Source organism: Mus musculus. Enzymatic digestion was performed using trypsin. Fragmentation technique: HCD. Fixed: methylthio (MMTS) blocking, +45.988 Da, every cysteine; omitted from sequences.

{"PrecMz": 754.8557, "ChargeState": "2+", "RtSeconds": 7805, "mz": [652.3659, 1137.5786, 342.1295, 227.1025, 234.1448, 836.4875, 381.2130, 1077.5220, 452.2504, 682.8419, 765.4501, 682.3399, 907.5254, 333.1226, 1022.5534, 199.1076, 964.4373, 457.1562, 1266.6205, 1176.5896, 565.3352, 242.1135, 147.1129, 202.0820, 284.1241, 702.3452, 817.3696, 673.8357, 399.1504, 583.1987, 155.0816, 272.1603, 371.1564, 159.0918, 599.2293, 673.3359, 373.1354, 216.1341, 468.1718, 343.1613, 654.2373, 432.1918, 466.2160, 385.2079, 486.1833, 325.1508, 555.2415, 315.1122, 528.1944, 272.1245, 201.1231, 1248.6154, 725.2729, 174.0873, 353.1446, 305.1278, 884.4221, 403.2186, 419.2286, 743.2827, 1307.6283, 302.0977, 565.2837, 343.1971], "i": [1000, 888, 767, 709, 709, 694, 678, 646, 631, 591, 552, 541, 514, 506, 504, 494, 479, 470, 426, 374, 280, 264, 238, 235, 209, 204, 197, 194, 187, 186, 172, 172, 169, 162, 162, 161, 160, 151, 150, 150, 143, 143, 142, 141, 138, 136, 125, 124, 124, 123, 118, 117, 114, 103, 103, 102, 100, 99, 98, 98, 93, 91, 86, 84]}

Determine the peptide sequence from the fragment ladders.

Neutral mass 1507.697 Da (precursor m/z 754.8557, 2+).

y series read C-terminus first; origin at water plus a proton (19.018):
y1 147.1129: +128.0951 = K
y 466.2160: +319.1031 = a gap, not read here
y 565.2837: +99.0677 = V
y 702.3452: +137.0615 = H
y 817.3696: +115.0244 = D
y 964.4373: +147.0677 = F
y 1077.5220: +113.0847 = L/I
y 1176.5896: +99.0676 = V
y 1307.6283: +131.0387 = M
From the last y ion to the intact peptide (MH+): 201.08 = a gap, perhaps N + S

b ladder, starting at 1.007 for a proton, read from the N-terminus:
b2 202.0820: +201.0747 = a gap, perhaps N + S
b3 333.1226: +131.0406 = M
b4 432.1918: +99.0692 = V

Combined: {201.0747}MVLFDHV{319.1031}K. These steps give only the mass of each gap. L = Leu or Ile.

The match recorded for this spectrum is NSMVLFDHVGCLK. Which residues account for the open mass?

NS weighs 201.075, for the gap of 201.0747.
GC[Methylthio]L weighs 319.102, for the gap of 319.1031.
The whole peptide comes to 1507.699 Da, against 1507.697 measured.

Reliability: high, 99%
Explained peaks:
147.1129	y1
466.2160	y4
565.2837	y5
702.3452	y6
817.3696	y7
964.4373	y8
1077.5220	y9
1176.5896	y10
1307.6283	y11
202.0820	b2
333.1226	b3
432.1918	b4
343.1613	y6-NH3(2+)
315.1122	b3-H2O
174.0873	a2
305.1278	a3